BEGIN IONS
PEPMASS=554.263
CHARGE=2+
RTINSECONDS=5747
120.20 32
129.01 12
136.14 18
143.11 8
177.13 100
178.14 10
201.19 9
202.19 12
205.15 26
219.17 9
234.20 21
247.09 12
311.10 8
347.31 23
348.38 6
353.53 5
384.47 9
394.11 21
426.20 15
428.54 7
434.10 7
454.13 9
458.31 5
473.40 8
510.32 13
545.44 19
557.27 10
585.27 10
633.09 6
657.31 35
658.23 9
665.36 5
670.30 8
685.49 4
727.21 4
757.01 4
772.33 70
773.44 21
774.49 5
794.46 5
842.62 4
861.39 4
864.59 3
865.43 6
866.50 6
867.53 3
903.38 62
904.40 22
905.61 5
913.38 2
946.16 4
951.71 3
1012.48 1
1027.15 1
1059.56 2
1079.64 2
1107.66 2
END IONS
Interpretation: GFMDFYISK
Chance of being right: 99%
Other contenders: nothing close
Mods: none
Elemental formula: C53H74N10O14S
Share of listed intensity explained: 64%
Bonds covered: 6 of 8
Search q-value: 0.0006
Protein's organism: Danio rerio
Measured neutral mass: 1106.511 Da
Stretches of unproven order: G1-F2, S8-K9
Annotated peaks: {"a(2)": 177.13, "y(6)": 772.33, "y(7)": 903.38, "y(5)": 657.31, "immonium F": 120.20, "b(2)": 205.15, "y(3)": 347.31, "y(7) iso1": 904.40, "y(2)": 234.20, "y(6) iso1": 773.44, "precursor-H2O++": 545.44, "immonium Y": 136.14, "y(4)": 510.32, "y(1)-H2O": 129.01, "y(5) iso1": 658.23}

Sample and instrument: Species of origin: Danio rerio. Sample conditions: material: extracellular vesicles. Digest: trypsin. MS2 spectra: HCD, acquired on LTQ Orbitrap. MS2 resolution: low (0.5 m/z tolerance).